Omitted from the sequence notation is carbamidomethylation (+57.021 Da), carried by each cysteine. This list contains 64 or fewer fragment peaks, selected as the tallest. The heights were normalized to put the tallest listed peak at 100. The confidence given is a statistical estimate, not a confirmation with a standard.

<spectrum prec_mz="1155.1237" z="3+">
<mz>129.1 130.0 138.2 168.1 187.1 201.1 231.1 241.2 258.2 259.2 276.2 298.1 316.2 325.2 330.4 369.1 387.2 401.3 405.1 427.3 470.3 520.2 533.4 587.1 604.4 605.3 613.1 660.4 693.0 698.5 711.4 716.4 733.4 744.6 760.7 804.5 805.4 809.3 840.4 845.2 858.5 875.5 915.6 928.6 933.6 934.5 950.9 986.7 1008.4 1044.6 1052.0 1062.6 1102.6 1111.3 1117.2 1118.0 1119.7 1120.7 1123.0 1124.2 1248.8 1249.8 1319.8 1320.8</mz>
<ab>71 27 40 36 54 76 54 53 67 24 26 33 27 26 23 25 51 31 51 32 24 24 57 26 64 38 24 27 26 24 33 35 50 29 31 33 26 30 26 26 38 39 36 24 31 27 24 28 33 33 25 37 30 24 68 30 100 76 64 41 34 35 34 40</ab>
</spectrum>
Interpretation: EGSS(ph)EKEEGEQEEGETEAEAEGEEAEAKEEK (50%) or EGS(ph)SEKEEGEQEEGETEAEAEGEEAEAKEEK (45%)
The fragments leave the site open.
From protein: Neurofilament medium polypeptide (NEFM, P07197)
Annotated peaks (top candidate): b2 (187.1), y2 (276.2), y3 (405.1), y4 (533.4), b11-H3PO4++ (587.1), y5 (604.4), y12++ (660.4), y6 (733.4), b14-H3PO4++ (744.6), y7 (804.5), b7-H2O (809.3), y16++ (875.5), y8 (933.6), b18++ (1008.4), b10-H3PO4 or y9-H2O (1044.6), y9 (1062.6), y10-NH3 (1102.6), y10 (1119.7), y10 iso1 (1120.7), y11 (1248.8), y12 (1319.8)

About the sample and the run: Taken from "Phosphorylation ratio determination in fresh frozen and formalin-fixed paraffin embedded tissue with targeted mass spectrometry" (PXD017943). Species of origin: Homo sapiens. Recorded for this sample: material: formalin-fixed paraffin-embedded brain tissue; clinical group: normal brain. Spectra from Orbitrap Fusion Lumos. Fragments were measured at unit resolution, so match them within 0.5 m/z.